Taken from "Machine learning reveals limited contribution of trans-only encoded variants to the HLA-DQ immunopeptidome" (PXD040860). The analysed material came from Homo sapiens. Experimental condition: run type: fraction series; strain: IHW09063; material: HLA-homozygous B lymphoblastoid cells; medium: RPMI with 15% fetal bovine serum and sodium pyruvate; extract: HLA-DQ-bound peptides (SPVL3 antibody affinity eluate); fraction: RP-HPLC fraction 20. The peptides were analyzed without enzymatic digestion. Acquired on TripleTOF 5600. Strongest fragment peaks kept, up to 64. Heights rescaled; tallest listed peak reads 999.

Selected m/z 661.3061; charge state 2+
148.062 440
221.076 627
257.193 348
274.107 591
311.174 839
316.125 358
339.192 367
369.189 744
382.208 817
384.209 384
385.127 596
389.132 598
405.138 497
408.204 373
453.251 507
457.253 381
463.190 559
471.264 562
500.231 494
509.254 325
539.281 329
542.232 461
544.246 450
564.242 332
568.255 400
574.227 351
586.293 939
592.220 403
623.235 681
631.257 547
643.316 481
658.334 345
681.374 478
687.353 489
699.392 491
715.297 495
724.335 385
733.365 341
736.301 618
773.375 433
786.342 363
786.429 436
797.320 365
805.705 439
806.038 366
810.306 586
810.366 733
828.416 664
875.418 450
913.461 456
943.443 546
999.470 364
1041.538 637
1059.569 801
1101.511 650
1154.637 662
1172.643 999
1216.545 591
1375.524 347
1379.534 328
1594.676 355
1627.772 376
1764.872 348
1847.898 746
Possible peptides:
  AGASLADLEDSADS: 90%
Modified residues: none; Precursor error: +22.3 ppm; Share of listed intensity explained: 30%; Species: Homo sapiens; Observed mass: 1320.598 Da; Order not shown by the fragments: A1-A6, S11-A12
Fragment assignments:
y2 221.076
y3-H2O 274.107
b5-H2O 382.208
internal DSAD 389.132
b6-H2O 453.251
b6 471.264
b7-H2O 568.255
b7 586.293
y6 623.235
b8-H2O 681.374
b8 699.392
y7 736.301
b9 828.416
b10 943.443
b12 1101.511
b13 1216.545